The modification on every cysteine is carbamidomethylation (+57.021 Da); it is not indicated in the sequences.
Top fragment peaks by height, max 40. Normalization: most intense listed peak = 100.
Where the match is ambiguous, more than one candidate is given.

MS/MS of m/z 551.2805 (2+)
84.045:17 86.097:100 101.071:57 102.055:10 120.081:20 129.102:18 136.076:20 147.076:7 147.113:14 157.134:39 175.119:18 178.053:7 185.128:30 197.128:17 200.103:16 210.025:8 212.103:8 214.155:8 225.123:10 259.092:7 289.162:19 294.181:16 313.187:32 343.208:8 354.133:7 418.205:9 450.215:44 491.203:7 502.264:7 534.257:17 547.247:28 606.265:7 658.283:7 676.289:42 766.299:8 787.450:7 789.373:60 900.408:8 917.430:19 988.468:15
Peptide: IAQLEEENR (99%)
Modifications: none; Chemical formula: C45H76N14O18; Theoretical neutral mass: 1100.5462 Da; Explained intensity: 72%; Backbone bonds with an ion: 8 of 8; Protein: Elongation factor 1-delta (PLOB_00001990, A0ABN8Q482); Protein positions: 81-89; Protein's organism: Porites lobata; Precursor neutral mass: 1100.546 Da
Labelled peaks: immonium E-H2O at 84.045, immonium L/I at 86.097, immonium Q at 101.071, immonium E at 102.055, a2 at 157.134, y1 at 175.119, b2 at 185.128, internal-AQ at 200.103, internal-EE at 259.092, y2 at 289.162, b3 at 313.187, y3 at 418.205, y7-H2O^2 at 450.215, y4 at 547.247, y5-H2O at 658.283, y5 at 676.289, y6 at 789.373, y7-NH3 at 900.408, y7 at 917.430, y8 at 988.468

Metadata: Species of origin: Porites lobata. Recorded for this sample: material: coral fragment; extract: host S9 post-mitochondrial protein fraction, tryptic digest. Enzyme used for proteolysis: trypsin. Fragmentation: HCD; instrument: Q Exactive.